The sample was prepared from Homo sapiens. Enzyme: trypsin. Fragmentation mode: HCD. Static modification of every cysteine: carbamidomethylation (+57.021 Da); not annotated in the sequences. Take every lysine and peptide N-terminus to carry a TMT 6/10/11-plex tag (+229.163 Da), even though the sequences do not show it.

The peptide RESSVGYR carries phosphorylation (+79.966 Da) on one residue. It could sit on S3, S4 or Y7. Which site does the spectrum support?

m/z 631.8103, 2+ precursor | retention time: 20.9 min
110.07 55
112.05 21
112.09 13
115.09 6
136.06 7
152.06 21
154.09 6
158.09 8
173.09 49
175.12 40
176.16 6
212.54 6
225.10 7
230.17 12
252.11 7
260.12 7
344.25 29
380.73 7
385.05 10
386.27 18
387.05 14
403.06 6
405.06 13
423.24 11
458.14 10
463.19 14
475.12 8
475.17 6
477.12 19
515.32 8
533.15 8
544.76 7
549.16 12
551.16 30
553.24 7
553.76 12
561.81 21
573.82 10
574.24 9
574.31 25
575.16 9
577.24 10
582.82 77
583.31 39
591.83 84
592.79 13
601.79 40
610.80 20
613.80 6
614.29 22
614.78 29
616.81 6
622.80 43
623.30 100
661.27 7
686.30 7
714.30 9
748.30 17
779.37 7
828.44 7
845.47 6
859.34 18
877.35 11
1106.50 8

The fragment evidence, b6++ at 423.24, y3 at 475.17 and y4 at 574.24, agrees with Y7 but not with S4. Judged by b6++ at 423.24, y4 at 574.24 and y5 at 661.27, the fit is to Y7 and not to S3. The modification sits at Y7, so the peptide is RESSVGY[+79.9663]R.

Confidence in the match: 0.99
What each peak is: imm(R-NH3) (112.09); y1-NH3 (158.09); y1 (175.12); intact tag (230.17); b1 (386.27); b6++ (423.24); y3-NH3 (458.14); y3 (475.17); b2 (515.32); b7++ (544.76); y4 (574.24); precursor-H3PO4++ (582.82); precursor-H2O++ (622.80); precursor-NH3++ (623.30); y5 (661.27); y6 (748.30); b6-NH3 (828.44); b6 (845.47); y7-H2O (859.34); y7 (877.35)